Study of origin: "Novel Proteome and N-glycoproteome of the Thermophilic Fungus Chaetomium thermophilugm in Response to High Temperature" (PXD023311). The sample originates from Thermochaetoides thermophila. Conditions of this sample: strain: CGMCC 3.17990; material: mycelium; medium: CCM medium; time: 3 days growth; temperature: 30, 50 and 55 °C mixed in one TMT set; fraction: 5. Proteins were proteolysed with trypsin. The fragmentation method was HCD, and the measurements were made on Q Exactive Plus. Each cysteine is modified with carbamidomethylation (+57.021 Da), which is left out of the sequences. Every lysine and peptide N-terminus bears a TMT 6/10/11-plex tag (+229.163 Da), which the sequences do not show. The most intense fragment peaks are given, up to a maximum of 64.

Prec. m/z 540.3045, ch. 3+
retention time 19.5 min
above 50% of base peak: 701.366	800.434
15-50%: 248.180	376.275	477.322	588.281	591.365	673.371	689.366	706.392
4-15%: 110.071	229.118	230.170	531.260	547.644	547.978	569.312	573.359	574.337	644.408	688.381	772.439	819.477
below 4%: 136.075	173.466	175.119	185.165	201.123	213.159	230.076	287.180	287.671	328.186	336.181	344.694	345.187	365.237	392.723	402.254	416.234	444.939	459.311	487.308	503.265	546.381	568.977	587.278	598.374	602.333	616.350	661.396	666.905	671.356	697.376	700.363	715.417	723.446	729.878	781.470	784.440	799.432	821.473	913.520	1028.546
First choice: GEDGLVLDNTK (confidence 99%)
PTMs: only the fixed ones
Precursor error: -3.9 ppm
Matched intensity: 82%
Cleavages seen: 9 of 10
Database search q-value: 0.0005
Protein match: Amidohydrolase-related domain-containing protein (CTHT_0019320, G0S318)
Observed mass: 1617.892 Da
Explained peaks: internal-LV-CO = 185.165 | internal-LD-CO = 201.123 | internal-LV = 213.159 | internal-LD = 229.118 | internal-DN = 230.076 | intact tag = 230.170 | y3-H2O++ = 287.180 | y3-NH3++ = 287.671 | internal-VLD = 328.186 | y4-H2O++ = 344.694 | y4-NH3++ = 345.187 | y1 = 376.275 | b2 = 416.234 | y2-H2O = 459.311 | y2 = 477.322 | a3 = 503.265 | b3 = 531.260 | y3-H2O = 573.359 | y3-NH3 = 574.337 | b4 = 588.281 | y3 = 591.365 | a5 = 673.371 | y4-H2O = 688.381 | y4-NH3 = 689.366 | b5 = 701.366 | y4 = 706.392 | a6 = 772.439 | b6 = 800.434 | y5 = 819.477 | b7 = 913.520 | b8 = 1028.546